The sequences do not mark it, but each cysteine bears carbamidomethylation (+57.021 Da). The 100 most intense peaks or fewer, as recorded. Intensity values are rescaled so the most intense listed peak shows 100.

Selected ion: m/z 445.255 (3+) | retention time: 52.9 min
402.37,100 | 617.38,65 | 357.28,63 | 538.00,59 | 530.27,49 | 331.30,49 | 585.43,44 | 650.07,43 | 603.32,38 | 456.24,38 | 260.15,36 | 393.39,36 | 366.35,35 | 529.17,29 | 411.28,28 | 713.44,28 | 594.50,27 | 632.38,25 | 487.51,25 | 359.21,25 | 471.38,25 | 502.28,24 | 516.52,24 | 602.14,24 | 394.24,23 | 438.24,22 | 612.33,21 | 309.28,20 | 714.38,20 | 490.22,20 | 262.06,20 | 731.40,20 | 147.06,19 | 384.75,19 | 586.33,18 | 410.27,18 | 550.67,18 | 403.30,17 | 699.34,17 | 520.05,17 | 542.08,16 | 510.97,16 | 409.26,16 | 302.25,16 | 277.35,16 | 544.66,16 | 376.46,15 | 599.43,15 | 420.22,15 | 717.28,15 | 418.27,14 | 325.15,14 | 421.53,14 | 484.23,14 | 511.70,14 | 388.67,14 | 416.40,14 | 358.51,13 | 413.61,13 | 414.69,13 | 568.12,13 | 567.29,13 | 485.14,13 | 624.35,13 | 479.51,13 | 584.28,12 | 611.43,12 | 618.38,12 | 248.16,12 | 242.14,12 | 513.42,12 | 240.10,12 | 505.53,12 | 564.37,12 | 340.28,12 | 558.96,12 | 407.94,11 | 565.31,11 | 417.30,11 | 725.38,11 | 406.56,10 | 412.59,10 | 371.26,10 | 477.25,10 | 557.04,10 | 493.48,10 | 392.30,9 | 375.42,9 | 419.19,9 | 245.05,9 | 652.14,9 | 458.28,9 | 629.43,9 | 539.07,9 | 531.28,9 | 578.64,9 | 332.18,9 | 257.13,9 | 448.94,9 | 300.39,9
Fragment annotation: 147.06 y1 +K, 260.15 y2 +I, 331.30 y3 +A, 402.37 y4 +A, 530.27 y5 +Q, 617.38 y6 +S, 309.28 y6^2, 731.40 y7 +N, 366.35 y7^2, 242.14 b2 +QL, 456.24 b4 +TI, 717.28 b6 +FN, 359.21 b6^2, 502.28 b9^2 +SQA, 538.00 b10^2 +A, 325.15 b3-H2O, 438.24 b4-H2O, 585.43 b11-H2O^2, 603.32 b5 or y11^2, 403.30 y4 isotope, 531.28 y5 isotope, 618.38 y6 isotope
Sequence: QLTIFNSQAAIK, probability 99%
Modified residues: none; Formula: C60H100N16O18; Calculated monoisotopic mass: 1332.7402 Da; Bonds covered: 9 of 11; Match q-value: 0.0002; Stretches of unproven order: Q1-L2, T3-I4

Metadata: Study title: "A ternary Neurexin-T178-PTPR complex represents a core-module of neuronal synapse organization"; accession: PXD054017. The study's record names Mus musculus and Rattus norvegicus. Enzyme used for proteolysis: trypsin. Fragmentation technique: CID. Expect fragment mass errors of up to 0.5 m/z.